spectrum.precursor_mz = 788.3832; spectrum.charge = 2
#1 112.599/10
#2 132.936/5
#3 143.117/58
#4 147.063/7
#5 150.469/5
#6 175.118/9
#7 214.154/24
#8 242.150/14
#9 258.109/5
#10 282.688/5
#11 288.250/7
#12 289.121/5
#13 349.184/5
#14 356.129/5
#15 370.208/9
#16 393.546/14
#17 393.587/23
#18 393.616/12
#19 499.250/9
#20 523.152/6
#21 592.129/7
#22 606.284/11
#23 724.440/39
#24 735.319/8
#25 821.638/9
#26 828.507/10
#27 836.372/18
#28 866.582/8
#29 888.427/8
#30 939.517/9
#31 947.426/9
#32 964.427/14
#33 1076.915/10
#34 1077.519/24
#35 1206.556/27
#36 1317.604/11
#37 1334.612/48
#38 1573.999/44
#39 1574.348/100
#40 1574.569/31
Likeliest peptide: [+57.0215]-LAQELQTEQESSR (confidence 0.60)
Interpreted peaks: a1 (143.117); y1 (175.118); a2 (214.154); b2 (242.150); int(QE) (258.109); y3 (349.184); b3 (370.208); b4 (499.250); y5 (606.284); y6 (735.319); y7 (836.372); y8 (964.427); y9 (1077.519); y10 (1206.556); y11 (1334.612)

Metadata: The sample was taken from Schistosoma mansoni. Sample conditions: material: esophageal fragment of adult worm; time: adult, 45 days after mouse infection. Protease: trypsin. The spectra were recorded on Q Exactive HF.